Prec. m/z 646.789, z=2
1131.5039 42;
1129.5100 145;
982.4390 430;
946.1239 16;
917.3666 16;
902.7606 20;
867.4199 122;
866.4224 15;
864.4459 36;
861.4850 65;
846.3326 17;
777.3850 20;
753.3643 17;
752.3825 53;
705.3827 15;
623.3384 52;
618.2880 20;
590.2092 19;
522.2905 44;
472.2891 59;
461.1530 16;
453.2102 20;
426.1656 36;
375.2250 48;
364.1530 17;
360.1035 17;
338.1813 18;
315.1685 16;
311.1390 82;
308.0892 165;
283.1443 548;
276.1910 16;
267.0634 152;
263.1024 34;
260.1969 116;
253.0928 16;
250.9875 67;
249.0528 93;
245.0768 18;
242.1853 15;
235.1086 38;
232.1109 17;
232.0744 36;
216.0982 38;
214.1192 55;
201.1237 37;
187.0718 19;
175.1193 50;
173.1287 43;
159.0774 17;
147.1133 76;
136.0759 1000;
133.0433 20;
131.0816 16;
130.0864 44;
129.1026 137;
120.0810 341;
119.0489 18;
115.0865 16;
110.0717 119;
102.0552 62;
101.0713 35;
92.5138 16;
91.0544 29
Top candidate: YFDDETFDLK
Confidence in the match: 0.99
Modifications: none | Monoisotopic mass: 1291.5608 Da | Matched intensity: 70% | Bonds covered: 9 of 9 | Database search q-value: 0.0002 | Source protein: Peptidyl-prolyl cis-trans isomerase (8028154, B7PD56) | Protein positions: 110-119 | Neutral mass: 1291.563 Da | Residues the ladder does not order: none
Identified fragments: 102.0552 (immonium E), 120.0810 (immonium F), 129.1026 (y(1)-18), 130.0864 (y(1)-17), 136.0759 (immonium Y), 147.1133 (y(1)), 235.1086 (int(FD-28)), 242.1853 (y(2)-18), 245.0768 (int(DE)), 260.1969 (y(2)), 263.1024 (int(FD)), 283.1443 (a(2)), 311.1390 (b(2)), 360.1035 (int(DDE)), 364.1530 (int(TFD)), 375.2250 (y(3)), 426.1656 (b(3)), 461.1530 (int(DDET)), 522.2905 (y(4)), 623.3384 (y(5)), 752.3825 (y(6)), 867.4199 (y(7)), 982.4390 (y(8)), 1129.5100 (y(9))

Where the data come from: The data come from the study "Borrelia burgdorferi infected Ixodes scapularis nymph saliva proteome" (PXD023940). Sample conditions: organism: Ixodes scapularis; material: saliva. Digest: trypsin. Note that the instrument was Q Exactive.